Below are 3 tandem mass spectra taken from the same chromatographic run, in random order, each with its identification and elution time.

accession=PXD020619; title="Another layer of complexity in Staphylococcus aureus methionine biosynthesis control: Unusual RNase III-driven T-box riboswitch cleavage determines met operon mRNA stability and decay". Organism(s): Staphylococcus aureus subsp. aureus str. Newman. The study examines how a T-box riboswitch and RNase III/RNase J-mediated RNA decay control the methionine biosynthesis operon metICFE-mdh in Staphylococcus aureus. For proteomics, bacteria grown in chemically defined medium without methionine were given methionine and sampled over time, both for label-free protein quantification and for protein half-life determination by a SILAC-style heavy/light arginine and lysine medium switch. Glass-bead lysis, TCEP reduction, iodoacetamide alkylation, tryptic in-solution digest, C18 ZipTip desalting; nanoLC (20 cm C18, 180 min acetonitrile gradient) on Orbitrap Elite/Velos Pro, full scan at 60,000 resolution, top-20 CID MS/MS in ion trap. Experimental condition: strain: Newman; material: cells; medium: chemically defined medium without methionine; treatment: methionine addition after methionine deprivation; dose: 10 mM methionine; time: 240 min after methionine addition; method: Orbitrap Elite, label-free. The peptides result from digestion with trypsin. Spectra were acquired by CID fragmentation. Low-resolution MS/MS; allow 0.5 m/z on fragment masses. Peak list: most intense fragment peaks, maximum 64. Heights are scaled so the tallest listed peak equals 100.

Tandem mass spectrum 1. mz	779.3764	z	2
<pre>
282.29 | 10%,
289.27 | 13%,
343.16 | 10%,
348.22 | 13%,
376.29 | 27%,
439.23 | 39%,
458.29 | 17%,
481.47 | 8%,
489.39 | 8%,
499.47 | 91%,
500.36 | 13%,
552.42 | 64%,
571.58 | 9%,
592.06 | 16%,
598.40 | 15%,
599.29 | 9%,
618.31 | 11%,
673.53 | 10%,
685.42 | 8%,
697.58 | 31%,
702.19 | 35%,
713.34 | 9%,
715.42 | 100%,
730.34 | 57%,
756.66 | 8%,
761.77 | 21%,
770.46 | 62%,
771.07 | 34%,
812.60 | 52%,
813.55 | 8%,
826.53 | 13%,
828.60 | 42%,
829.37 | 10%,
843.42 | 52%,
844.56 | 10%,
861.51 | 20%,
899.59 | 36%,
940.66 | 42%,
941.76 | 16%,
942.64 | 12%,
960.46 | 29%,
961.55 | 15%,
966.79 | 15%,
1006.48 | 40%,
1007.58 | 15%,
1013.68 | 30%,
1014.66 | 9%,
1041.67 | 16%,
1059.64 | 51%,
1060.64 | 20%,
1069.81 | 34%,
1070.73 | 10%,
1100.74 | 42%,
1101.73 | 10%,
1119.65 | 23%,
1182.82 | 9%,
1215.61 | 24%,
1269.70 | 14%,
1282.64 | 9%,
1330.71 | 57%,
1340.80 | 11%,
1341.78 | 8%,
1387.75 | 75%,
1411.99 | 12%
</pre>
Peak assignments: 343.16 b3 | 439.23 y3 | 458.29 b4 | 552.42 y4 | 713.34 b7-NH3 | 715.42 y5 | 730.34 b7 | 770.46 prec-H2O(2+) | 826.53 b8-NH3 | 828.60 y6 | 843.42 b8 | 844.56 b8 13C | 899.59 y7 | 1006.48 b9 | 1007.58 b9 13C | 1013.68 y8 | 1014.66 y8 13C | 1100.74 y9 | 1101.73 y9 13C | 1119.65 b10 | 1215.61 y10 | 1282.64 b11 | 1330.71 y11 | 1387.75 y12
Putative peptide: (+57.02)-IGDDSNALYLYEK, 0.85 or none of these, 0.15
Recorded at 82.1 min

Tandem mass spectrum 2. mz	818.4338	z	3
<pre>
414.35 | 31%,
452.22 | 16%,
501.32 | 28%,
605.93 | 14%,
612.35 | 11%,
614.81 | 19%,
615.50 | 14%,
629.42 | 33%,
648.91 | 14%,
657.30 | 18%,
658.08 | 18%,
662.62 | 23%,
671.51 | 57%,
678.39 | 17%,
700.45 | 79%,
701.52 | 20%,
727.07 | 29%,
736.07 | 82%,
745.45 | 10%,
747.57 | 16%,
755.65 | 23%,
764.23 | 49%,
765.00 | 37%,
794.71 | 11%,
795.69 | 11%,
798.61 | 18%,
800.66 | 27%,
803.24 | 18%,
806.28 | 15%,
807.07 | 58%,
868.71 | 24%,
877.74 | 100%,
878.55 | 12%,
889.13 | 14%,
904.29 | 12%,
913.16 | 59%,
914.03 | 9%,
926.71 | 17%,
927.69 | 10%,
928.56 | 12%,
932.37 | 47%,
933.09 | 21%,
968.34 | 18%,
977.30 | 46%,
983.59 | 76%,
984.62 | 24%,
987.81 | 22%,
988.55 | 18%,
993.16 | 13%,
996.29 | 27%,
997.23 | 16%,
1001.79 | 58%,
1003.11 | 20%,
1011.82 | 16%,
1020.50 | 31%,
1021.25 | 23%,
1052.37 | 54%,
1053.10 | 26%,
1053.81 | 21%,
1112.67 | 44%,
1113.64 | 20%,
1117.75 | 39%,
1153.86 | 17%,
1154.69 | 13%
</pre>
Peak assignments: 414.35 y4 | 452.22 b5 | 501.32 y5 | 605.93 b12-H2O(2+) | 612.35 y6-NH3 | 614.81 b12(2+) | 629.42 y6 | 671.51 b13(2+) | 678.39 b7 | 700.45 y7 | 701.52 y7 13C | 727.07 b14-H2O(2+) | 736.07 b14(2+) | 877.74 b17(2+) | 913.16 b18(2+) | 926.71 y9 | 927.69 y9 13C | 928.56 b9 | 977.30 b19(2+) | 983.59 y10 | 984.62 y10 13C | 1001.79 y19(2+) | 1020.50 b20(2+) | 1052.37 y20(2+) | 1112.67 y11 | 1113.64 y11 13C
Putative peptide: GGVHTPELHADNLEGILAQSPGLK, 0.99
Recorded at 93.8 min

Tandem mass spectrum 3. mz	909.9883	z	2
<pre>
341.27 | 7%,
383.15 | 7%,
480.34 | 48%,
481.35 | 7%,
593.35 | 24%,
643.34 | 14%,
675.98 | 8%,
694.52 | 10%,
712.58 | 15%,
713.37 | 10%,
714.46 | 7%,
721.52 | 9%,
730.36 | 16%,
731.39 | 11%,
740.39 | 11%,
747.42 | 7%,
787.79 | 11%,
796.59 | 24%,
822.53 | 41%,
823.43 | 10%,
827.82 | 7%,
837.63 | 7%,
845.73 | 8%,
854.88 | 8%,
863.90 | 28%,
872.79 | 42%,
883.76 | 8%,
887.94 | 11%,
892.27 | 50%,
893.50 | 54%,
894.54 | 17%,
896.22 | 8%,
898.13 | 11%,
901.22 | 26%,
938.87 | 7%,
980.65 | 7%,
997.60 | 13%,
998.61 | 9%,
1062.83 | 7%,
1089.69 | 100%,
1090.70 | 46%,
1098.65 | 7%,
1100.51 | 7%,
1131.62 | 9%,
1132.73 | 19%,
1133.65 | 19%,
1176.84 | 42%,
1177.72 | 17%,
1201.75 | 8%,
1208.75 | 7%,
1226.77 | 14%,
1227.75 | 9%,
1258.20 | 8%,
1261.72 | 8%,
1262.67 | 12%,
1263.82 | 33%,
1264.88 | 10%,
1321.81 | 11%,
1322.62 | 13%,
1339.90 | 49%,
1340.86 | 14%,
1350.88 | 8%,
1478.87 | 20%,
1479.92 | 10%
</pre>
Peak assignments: 341.27 b3 | 383.15 y4 | 480.34 y5 | 481.35 y5 13C | 593.35 y6 | 643.34 b6 | 712.58 b7-H2O | 721.52 y7 | 730.36 b7 | 787.79 b15(2+) or y16-H2O(2+) | 796.59 y16(2+) | 822.53 y8 | 823.43 y8 13C | 872.79 b17(2+) | 893.50 y9 | 894.54 y9 13C | 901.22 prec-H2O(2+) | 980.65 b10-NH3 | 997.60 b10 | 998.61 b10 13C | 1089.69 y11 | 1090.70 y11 13C | 1098.65 b11 | 1176.84 y12 | 1177.72 y12 13C | 1208.75 b12-H2O | 1226.77 b12 | 1227.75 b12 13C | 1263.82 y13 | 1264.88 y13 13C | 1321.81 b13-H2O | 1339.90 b13 | 1340.86 b13 13C | 1478.87 y15 | 1479.92 y15 13C
Putative peptide: NILSQSSPVATQIPHAVG, 0.99
Recorded at 84.0 min